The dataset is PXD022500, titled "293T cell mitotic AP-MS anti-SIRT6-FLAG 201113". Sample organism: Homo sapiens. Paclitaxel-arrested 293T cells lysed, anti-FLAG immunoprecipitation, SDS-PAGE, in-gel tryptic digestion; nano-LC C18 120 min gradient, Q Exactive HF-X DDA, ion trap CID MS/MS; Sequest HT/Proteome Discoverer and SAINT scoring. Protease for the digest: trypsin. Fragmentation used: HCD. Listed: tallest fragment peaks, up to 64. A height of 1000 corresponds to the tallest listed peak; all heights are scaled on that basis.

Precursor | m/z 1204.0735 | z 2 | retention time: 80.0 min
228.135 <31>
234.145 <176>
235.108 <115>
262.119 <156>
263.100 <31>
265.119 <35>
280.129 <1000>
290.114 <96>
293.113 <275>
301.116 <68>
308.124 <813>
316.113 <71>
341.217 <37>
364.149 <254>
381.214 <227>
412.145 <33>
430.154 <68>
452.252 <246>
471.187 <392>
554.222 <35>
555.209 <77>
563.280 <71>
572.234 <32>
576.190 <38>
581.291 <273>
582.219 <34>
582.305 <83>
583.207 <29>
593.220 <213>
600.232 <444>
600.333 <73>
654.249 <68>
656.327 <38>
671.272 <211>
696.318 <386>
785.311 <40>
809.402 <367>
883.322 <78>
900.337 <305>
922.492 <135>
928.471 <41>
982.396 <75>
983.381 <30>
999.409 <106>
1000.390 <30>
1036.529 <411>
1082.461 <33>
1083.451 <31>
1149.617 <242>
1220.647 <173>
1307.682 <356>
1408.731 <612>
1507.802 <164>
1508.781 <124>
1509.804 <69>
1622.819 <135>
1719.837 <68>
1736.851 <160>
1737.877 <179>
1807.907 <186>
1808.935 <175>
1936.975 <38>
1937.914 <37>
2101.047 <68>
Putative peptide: [Carbamidomethyl]-SYYEANDVTSAINIIDEAFSK - tentative, 60%
Precursor neutral mass: 2406.132 Da
Identified fragments: 228.135 -> int IN; 234.145 -> y(2); 235.108 -> int FS; 265.119 -> int YE-28; 280.129 -> a(2); 290.114 -> b(2)-18; 293.113 -> int YE; 301.116 -> int AND; 308.124 -> b(2); 316.113 -> int DEA; 341.217 -> int INI; 364.149 -> int YEA; 381.214 -> y(3); 430.154 -> int EAND; 452.252 -> y(4); 471.187 -> b(3); 563.280 -> y(5)-18; 572.234 -> a(4); 581.291 -> y(5); 582.219 -> b(4)-18; 600.232 -> b(4); 671.272 -> b(5); 696.318 -> y(6); 785.311 -> b(6); 809.402 -> y(7); 883.322 -> b(7)-17; 900.337 -> b(7); 922.492 -> y(8); 999.409 -> b(8); 1036.529 -> y(9); 1149.617 -> y(10); 1220.647 -> y(11); 1307.682 -> y(12); 1408.731 -> y(13); 1507.802 -> y(14); 1622.819 -> y(15); 1719.837 -> y(16)-17; 1736.851 -> y(16); 1807.907 -> y(17); 1936.975 -> y(18)